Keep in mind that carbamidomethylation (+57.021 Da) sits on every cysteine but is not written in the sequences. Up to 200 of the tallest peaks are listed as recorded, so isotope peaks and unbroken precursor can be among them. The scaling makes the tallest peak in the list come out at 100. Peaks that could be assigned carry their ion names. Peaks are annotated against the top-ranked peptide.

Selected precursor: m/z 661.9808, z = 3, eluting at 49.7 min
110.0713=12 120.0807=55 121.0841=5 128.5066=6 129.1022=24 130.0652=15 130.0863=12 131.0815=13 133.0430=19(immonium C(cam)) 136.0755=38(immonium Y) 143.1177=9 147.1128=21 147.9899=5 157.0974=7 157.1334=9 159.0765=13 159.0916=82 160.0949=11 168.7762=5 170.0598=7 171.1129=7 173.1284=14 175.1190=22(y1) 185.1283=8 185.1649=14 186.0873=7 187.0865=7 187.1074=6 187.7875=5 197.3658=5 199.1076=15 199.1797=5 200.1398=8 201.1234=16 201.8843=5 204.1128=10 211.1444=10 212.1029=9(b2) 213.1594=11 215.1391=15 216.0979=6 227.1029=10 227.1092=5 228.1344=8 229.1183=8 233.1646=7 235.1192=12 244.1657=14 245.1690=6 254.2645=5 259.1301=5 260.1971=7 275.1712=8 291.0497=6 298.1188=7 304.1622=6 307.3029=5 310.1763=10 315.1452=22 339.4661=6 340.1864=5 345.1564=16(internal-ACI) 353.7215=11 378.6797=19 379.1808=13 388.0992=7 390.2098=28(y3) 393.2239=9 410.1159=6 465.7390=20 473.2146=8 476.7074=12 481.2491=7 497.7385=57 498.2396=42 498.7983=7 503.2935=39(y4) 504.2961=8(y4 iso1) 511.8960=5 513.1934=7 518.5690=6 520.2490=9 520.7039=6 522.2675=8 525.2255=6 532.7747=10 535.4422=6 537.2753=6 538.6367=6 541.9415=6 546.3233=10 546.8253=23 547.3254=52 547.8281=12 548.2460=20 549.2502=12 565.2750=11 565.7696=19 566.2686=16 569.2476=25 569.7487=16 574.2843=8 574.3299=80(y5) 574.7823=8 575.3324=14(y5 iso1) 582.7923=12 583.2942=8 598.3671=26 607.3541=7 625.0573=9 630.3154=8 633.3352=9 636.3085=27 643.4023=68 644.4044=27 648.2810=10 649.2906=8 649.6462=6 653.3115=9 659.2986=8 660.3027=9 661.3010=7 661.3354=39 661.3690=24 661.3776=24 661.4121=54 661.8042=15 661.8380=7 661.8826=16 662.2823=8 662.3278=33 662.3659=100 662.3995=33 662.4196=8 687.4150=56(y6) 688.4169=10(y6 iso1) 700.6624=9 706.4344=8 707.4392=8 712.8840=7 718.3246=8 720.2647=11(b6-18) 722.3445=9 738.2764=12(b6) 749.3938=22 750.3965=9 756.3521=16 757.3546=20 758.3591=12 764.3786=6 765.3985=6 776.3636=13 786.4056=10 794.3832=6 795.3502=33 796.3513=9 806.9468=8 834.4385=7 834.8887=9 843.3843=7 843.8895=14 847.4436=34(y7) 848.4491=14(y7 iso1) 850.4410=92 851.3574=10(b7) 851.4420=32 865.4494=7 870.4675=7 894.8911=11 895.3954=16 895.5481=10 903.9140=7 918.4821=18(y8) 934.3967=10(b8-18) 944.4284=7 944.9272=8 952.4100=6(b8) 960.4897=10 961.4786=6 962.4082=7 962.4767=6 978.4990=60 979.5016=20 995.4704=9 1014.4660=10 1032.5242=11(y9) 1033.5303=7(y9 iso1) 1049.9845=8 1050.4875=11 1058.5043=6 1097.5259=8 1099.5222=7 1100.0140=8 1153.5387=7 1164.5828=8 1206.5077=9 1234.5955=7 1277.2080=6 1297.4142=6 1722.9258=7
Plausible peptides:
1. PNYDM(ox)TLTNACIALSQR (prob. 0.98)
Chemical formula: C82H134N24O29S2; Precursor mass error: +0.8 ppm; Backbone bonds with an ion: 11 of 16; Precursor neutral mass: 1982.921 Da; Order not shown by the fragments: P1-N2, Y3-T6, S15-Q16

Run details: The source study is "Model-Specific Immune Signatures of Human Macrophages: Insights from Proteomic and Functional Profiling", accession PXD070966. Species: Homo sapiens. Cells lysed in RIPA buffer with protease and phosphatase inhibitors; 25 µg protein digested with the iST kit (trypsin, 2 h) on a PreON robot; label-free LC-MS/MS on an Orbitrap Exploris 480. Recorded for this sample: material: PBMC-derived macrophages; treatment: IFN-gamma; dose: 10 ng/mL; time: 48 h; medium: RPMI-1640 with 5% human serum and M-CSF. Cleavage enzyme: trypsin. Acquired on Orbitrap Exploris 480 with HCD.